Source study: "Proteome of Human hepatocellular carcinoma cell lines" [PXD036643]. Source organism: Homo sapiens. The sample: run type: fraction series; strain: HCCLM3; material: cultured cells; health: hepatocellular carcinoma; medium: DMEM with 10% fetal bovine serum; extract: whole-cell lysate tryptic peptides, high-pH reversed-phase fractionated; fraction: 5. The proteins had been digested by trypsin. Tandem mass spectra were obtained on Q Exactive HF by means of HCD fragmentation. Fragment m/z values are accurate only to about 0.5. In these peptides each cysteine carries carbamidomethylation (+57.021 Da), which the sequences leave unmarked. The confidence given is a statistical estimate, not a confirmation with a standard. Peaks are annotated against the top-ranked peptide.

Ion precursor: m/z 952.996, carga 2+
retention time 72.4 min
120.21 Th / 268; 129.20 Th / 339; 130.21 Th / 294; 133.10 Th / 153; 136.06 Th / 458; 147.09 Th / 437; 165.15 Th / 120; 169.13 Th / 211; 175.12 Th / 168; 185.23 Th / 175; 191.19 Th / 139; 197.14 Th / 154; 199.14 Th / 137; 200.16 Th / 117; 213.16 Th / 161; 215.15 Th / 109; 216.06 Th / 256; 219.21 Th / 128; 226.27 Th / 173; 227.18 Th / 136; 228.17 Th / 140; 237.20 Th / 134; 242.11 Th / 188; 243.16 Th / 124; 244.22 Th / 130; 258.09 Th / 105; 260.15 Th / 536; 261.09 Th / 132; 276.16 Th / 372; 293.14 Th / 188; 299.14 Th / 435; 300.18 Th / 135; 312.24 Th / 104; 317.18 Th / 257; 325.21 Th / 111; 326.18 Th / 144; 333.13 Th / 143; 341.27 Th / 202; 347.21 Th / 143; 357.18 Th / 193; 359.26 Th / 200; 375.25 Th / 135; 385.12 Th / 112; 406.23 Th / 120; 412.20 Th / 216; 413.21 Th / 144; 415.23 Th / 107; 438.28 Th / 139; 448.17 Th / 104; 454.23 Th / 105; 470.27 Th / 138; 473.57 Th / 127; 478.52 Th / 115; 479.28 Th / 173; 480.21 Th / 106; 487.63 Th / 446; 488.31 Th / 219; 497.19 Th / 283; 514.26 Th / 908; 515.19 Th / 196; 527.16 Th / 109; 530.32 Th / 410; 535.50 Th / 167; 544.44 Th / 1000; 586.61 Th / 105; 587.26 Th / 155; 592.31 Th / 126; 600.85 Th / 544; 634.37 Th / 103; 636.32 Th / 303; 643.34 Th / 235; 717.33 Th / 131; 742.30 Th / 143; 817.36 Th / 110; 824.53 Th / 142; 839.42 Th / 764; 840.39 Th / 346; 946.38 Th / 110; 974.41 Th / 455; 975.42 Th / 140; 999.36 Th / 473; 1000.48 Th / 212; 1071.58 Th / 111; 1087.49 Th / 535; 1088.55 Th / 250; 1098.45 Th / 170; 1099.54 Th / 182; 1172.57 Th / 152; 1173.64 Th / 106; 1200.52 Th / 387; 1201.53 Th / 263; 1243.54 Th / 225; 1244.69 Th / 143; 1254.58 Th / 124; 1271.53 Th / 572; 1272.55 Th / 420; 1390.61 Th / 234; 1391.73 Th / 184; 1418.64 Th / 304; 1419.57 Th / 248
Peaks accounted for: b9++ = 544.44, b11 = 1271.53, b10++ = 600.85, y2 = 260.15, b9 = 1087.49, b8 = 974.41, b8++ = 487.63, y1 = 147.09, b11 M+1 = 1272.55, b10 = 1200.52, b12 = 1418.64, b11++ = 636.32, imm F = 120.21, b10 M+1 = 1201.53, b9 M+1 = 1088.55, b12 M+1 = 1419.57, y3-H2O = 341.27, y3 = 359.26, a1 = 133.10, a10 = 1172.57, b3 = 333.13, b8 M+1 = 975.42, y4-NH3 = 470.27, b6 = 717.33, b11-NH3 = 1254.58, a7 = 817.36, b4 = 448.17, y5 = 634.37
Sequence: CGDDLRQELLAFQVLK 0.99
Mods: only the fixed ones
Formula: C83H137N23O26S
Theoretical neutral mass: 1903.9826 Da
Explained intensity: 38%
Backbone bonds with an ion: 11 of 15
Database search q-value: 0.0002
Species: Homo sapiens
Order taken from the database: C1-D3, L5-R6, Q7-E8